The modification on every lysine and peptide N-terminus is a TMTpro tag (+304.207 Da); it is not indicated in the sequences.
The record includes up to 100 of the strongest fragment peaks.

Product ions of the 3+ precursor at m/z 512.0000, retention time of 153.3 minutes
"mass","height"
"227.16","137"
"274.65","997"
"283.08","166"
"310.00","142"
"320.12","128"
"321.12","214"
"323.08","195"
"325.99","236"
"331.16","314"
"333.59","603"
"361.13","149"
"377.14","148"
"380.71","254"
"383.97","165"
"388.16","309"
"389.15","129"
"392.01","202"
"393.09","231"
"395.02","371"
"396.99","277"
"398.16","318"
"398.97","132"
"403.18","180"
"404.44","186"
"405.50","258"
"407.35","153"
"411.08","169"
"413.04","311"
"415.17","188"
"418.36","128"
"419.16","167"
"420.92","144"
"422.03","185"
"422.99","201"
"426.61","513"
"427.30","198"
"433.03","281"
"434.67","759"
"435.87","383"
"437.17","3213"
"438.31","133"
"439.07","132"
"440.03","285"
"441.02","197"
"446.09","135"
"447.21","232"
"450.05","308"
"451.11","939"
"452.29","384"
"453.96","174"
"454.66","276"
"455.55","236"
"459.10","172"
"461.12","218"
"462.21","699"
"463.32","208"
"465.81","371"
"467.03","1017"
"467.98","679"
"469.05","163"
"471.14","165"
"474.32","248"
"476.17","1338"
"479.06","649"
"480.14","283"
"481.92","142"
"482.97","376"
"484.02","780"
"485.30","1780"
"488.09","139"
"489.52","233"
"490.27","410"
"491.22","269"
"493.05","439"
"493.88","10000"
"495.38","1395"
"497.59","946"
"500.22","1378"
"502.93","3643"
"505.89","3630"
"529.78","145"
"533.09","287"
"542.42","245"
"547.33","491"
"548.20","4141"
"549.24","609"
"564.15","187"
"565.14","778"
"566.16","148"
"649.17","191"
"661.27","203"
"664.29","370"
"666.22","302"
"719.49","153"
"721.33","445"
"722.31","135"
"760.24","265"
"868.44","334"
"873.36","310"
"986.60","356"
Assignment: ENLPLVLK
Probability: 80%
Competing matches: anything else (20%)
Observed mass: 1532.978 Da
Fragment annotation: 274.65 b2²⁺; 437.17 y5²⁺; 451.11 y1; 452.29 y1 isotope; 493.88 y6²⁺; 505.89 precursor-H2O³⁺; 548.20 b2; 549.24 b2 isotope; 661.27 b3; 986.60 y6

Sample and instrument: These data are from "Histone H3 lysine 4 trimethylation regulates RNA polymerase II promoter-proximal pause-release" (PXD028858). The sample was obtained from Mus musculus. The sample: strain: E14 embryonic stem cells, DPY30-mAID; material: cells; extract: immunoprecipitate; mixed conditions: vehicle (DMSO) 0 h and auxin 8 h; anti-RNA polymerase II and IgG control pull-downs. Digestion of the proteins employed trypsin. Spectra were recorded on Orbitrap Fusion Lumos using CID fragmentation. Fragments were measured at unit resolution, so match them within 0.5 m/z.